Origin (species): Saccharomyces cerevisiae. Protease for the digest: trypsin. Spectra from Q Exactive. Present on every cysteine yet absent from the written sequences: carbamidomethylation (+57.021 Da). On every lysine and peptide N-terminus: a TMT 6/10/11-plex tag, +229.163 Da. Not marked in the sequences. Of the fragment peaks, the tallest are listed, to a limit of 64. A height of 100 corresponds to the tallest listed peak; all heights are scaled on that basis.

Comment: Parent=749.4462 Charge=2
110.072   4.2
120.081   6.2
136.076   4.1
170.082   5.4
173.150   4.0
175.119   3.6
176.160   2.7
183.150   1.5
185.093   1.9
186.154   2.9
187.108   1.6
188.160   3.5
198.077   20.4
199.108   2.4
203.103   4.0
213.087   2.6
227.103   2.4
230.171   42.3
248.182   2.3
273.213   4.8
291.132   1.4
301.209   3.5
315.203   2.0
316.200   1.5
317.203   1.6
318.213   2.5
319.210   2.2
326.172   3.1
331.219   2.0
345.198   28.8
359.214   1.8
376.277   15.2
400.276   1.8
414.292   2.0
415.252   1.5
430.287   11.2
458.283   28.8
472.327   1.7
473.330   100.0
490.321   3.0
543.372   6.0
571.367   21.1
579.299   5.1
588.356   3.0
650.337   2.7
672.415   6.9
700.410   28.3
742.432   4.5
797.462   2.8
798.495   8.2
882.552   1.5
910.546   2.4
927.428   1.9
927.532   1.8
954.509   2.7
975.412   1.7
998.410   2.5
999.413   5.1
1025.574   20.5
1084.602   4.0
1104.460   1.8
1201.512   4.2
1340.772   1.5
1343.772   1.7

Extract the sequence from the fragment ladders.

The uncharged mass of the precursor at m/z 749.4462 (2+) is 1496.878 Da.

y ladder, read from the C-terminal end, beginning with water plus a proton (19.018):
y1 376.277: +357.259 = K(+229.16)
y2 473.330: +97.053 = P
y3 588.356: +115.026 = D
y5 798.495: +210.139 = a gap that could be L/I + P
y6 927.532: +129.037 = E
The last y ion falls 570.35 short of MH+, which corresponds to an unresolved gap

The b ions, taken from the N-terminus, build up from a proton (1.007):
b1 345.198: +344.191 = D with the terminal +229.16
b2 458.283: +113.085 = L/I
b3 571.367: +113.084 = L/I
b4 700.410: +129.043 = E
b5 797.462: +97.052 = P
b6 910.546: +113.084 = L/I
b7 1025.574: +115.028 = D
Gap between the last b ion and the whole peptide (MH+, less water): 454.30 = a gap that could be K(+229.16) + P

The peptide assignment is DLIEPLDPK, for which the calculated mass is 1496.886 Da. Note that the steps do not separate L from I.

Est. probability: 99%
Assignments:
y1 +K 376.277
y2 +P 473.330
y3 +D 588.356
y5 +PL 798.495
y6 +E 927.532
b1 +D 345.198
b2 +L 458.283
b3 +I 571.367
b4 +E 700.410
b5 +P 797.462
b6 +L 910.546
b7 +D 1025.574
a1 317.203
a2 430.287
a3 543.372
a4 672.415
a6 882.552
int DP-CO 185.093
int EP-CO 199.108
int DP 213.087
int EP 227.103
int PLD 326.172
intact tag 230.171